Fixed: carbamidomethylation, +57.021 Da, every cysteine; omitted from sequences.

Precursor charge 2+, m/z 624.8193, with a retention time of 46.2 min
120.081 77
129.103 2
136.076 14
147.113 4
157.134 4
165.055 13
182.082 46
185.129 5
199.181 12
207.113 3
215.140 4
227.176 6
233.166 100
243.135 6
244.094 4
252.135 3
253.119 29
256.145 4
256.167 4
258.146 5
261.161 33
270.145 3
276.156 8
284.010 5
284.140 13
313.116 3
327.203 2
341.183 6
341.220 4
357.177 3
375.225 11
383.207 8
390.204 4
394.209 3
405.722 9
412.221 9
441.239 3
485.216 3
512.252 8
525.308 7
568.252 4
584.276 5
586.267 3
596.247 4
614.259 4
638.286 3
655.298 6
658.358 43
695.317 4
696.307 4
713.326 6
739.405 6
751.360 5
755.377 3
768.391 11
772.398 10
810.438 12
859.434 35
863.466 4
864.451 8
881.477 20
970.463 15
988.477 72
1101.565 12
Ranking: {"FLESNPWVEK": "99%"}
Chemical formula: C59H85N13O17; Bonds covered: 8 of 9; Measured neutral mass: 1247.624 Da
Explained peaks: 233.166 is a2, 120.081 is F immonium, 988.477 is y8, 658.358 is y5, 859.434 is y7, 261.161 is b2, 970.463 is y8-H2O, 284.140 is internal-PW, 1101.565 is y9, 375.225 is y3, 772.398 is y6, 383.207 is internal-PWV, 276.156 is y2, 512.252 is internal-PWVE, 243.135 is internal-LE, 258.146 is y2-H2O, 390.204 is b3, 147.113 is y1, 256.145 is internal-PW-CO, 215.140 is internal-LE-CO, 755.377 is y6-NH3, 485.216 is internal-SNPW, 129.103 is y1-H2O

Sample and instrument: Taxonomy: Homo sapiens. Precursors were fragmented using HCD.